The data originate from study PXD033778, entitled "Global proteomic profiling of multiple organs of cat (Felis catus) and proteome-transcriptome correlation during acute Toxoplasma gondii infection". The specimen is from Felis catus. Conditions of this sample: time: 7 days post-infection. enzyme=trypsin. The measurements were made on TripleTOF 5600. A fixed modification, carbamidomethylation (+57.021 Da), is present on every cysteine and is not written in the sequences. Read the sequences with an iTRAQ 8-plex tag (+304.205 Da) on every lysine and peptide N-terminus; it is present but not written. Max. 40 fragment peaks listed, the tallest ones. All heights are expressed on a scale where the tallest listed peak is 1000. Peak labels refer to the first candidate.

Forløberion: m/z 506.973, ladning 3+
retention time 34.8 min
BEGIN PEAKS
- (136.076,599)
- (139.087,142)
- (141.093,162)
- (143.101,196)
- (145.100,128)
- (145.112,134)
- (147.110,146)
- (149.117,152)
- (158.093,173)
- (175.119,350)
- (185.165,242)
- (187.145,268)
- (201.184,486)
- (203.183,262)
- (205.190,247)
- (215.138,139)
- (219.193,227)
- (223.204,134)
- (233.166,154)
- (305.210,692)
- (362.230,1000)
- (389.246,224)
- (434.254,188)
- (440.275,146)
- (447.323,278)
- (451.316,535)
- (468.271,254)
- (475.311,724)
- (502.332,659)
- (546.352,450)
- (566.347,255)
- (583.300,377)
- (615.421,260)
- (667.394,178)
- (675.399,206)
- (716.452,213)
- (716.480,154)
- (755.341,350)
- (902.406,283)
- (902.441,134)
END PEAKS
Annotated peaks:
175.119 y1
389.246 y3
502.332 y4
615.421 y5
716.480 y6
362.230 b1
475.311 b2
546.352 b3
675.399 b4
158.093 y1-NH3
447.323 a2
305.210 cleaved tag
ID: GIAEQTIITLR - secure
PTMs: only the fixed ones | Calculated monoisotopic mass: 1517.9084 Da | Intensity explained: 43% | Cleavages seen: 9 of 10 | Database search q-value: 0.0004 | Protein: IQ motif containing GTPase activating protein 2 (IQGAP2, A0ABI7Z515) | Protein positions: 276-286 | Protein's organism: Felis catus | Neutral mass: 1517.897 Da | Stretches of unproven order: T9-L10